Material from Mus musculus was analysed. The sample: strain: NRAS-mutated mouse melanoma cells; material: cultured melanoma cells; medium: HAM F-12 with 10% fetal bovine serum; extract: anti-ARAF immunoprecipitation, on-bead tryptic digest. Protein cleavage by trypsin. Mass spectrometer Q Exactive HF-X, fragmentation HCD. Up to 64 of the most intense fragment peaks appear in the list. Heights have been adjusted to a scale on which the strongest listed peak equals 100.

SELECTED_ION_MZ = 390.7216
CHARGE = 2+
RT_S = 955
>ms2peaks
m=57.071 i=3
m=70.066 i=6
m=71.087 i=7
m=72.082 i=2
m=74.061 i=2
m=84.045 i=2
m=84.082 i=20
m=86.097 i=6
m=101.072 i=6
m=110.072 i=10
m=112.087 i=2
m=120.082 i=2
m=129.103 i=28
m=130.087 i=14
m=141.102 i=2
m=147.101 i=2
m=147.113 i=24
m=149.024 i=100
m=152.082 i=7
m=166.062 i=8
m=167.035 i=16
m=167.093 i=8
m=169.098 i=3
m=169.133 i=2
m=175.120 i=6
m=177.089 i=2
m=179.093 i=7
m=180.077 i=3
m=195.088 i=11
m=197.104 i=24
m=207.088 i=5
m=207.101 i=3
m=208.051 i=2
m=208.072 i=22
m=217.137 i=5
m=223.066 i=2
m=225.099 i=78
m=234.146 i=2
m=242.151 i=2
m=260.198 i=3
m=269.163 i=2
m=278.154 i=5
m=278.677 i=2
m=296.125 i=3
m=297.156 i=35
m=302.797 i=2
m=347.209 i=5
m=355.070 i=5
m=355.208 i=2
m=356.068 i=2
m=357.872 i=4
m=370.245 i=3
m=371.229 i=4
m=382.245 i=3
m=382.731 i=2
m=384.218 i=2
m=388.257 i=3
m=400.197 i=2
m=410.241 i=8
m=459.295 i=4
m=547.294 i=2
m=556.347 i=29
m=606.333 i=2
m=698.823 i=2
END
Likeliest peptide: SHPAQLK (prob. 99%)
Elemental formula: C34H57N11O10
Calculated monoisotopic mass: 779.4290 Da
Mass error: -0.4 ppm
Explained intensity: 54%
Bonds covered: 6 of 6
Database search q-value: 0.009
Species: Mus musculus
Observed mass: 779.429 Da
Order not shown by the fragments: none
Interpreted peaks: immonium P (70.066); immonium Q-NH3 (84.045); immonium K-NH3 (84.082); immonium L/I (86.097); immonium Q (101.072); immonium H (110.072); y1-H2O (129.103); y1-NH3 (130.087); y1 (147.113); a2 (197.104); b2-H2O (207.088); b2 (225.099); y2 (260.198); y5^2 (278.677); internal PAQ (297.156); y6^2 (347.209); y3-H2O (370.245); y3-NH3 (371.229); y3 (388.257); internal PAQL (410.241); y4 (459.295); y5 (556.347)